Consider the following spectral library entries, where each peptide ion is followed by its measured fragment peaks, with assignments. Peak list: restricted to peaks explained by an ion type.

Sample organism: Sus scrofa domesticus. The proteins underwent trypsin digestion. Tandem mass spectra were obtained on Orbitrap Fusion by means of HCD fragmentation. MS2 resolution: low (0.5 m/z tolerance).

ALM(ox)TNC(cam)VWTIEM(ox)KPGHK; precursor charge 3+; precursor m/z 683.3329
129.1 423 y1-H2O
147.0 232 y1
157.1 999 a2
159.1 272 immonium W
185.1 399 b2
284.2 190 y2
420.3 114 y4-H2O
438.3 611 y4
622.3 124 y15+++ or y10++
713.4 184 y6
778.4 177 a7
842.5 273 y7
843.4 121 y7 M+1
859.2 109 y14++
932.6 169 y15++
955.7 141 y8
1056.6 174 y9
1242.6 191 y10
1243.6 141 y10 M+1
Match probability: 0.99

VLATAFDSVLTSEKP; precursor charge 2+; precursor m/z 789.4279
185.2 946 a2
213.1 999 b2
226.2 175 y2-H2O
244.2 308 y2
284.3 180 b3
357.2 167 a4
385.4 184 b4
428.4 123 a5
438.4 183 b5-H2O
460.4 149 y4
561.6 386 y5
860.7 145 y8
975.7 250 y9
1122.9 330 y10
1123.9 151 y10 M+1
1193.8 118 y11
1366.1 112 y13
1367.1 104 y13 M+1
Match probability: 0.99

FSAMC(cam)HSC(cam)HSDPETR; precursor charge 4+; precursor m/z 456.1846
120.2 516 immonium F
175.0 211 y1
207.1 184 a2
235.1 47 b2
251.8 100 y4++
276.1 378 y2
405.3 43 y3
419.1 52 b4-H2O
484.2 45 y4-H2O
502.3 999 y4
503.3 259 y4 M+1
544.7 74 y9++
613.2 58 y10++
617.2 77 y5
693.5 61 y11++
704.4 77 y6
841.4 53 y7
1088.3 70 y9
Match probability: 0.99

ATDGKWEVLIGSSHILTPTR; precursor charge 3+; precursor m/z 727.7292
159.2 121 immonium W
276.3 161 y2
373.3 194 y3
419.5 236 y7++
473.4 117 b5
474.4 342 y4
475.4 137 y4 M+1
534.9 213 y10++
587.5 999 y5
588.5 212 y5 M+1
591.6 254 y11++
641.6 106 b6-H2O
648.1 184 y12++
659.5 122 b6
700.7 621 y6
701.7 226 y6 M+1
722.2 208 precursor-H2O+++
732.8 159 b14-H2O++
741.6 145 b14++
762.2 149 y14++
788.7 149 b7
837.8 379 y7
838.7 246 y7 M+1
855.4 253 y15++
887.7 264 b8
888.8 135 b8 M+1
924.8 109 y8
1000.7 167 b9
1011.9 182 y9
1068.9 893 y10
1069.9 388 y10 M+1
1182.0 240 y11
1183.0 103 y11 M+1
1295.0 106 y12
1296.1 107 y12 M+1
Match probability: 0.99